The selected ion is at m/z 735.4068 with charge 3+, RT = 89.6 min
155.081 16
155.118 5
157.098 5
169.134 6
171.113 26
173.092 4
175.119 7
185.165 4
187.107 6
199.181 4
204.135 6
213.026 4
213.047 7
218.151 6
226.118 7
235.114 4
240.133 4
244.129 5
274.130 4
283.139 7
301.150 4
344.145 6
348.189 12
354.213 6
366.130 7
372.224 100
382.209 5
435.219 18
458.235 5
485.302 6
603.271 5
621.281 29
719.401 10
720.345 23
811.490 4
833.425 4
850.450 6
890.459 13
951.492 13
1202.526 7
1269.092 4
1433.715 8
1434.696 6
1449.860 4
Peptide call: KAVGDKVILDDVTMSFLPGAK, probability 90%
Error: +2.9 ppm | Matched intensity: 42% | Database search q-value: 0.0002 | Neutral mass: 2203.199 Da | Residues the ladder does not order: K1-I8, L9-V12, S15-F16, P18-G19, A20-K21
Explained peaks:
155.081 16 none
155.118 5 none
157.098 5 none
169.134 6 none
171.113 26 none
173.092 4 none
175.119 7 none
185.165 4 none
187.107 6 none
199.181 4 none
204.135 6 none
213.026 4 none
213.047 7 none
218.151 6 y2
226.118 7 int. PGA
235.114 4 none
240.133 4 none
244.129 5 none
274.130 4 none
283.139 7 none
301.150 4 int. GDK
344.145 6 int. LDD
348.189 12 int. SFL
354.213 6 y4-H2O
366.130 7 none
372.224 100 y4
382.209 5 none
435.219 18 none
458.235 5 none
485.302 6 y5
603.271 5 none
621.281 29 none
719.401 10 y7
720.345 23 none
811.490 4 b8
833.425 4 y8-NH3
850.450 6 y8
890.459 13 none
951.492 13 y9
1202.526 7 none
1269.092 4 none
1433.715 8 none
1434.696 6 none
1449.860 4 none
Probable co-eluting peptide: GISYDVHPGEFLGIVGESGSGK, charge 3, m/z 735.70; its peaks: b2 171.113, y2 204.135, y5 435.219, y7 621.281, y8 720.345, y15 1433.715

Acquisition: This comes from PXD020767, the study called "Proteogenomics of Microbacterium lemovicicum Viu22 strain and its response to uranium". The sample was prepared from Microbacterium sp. LEw-1055. Protein cleavage by trypsin. The peptides were measured on Q Exactive HF.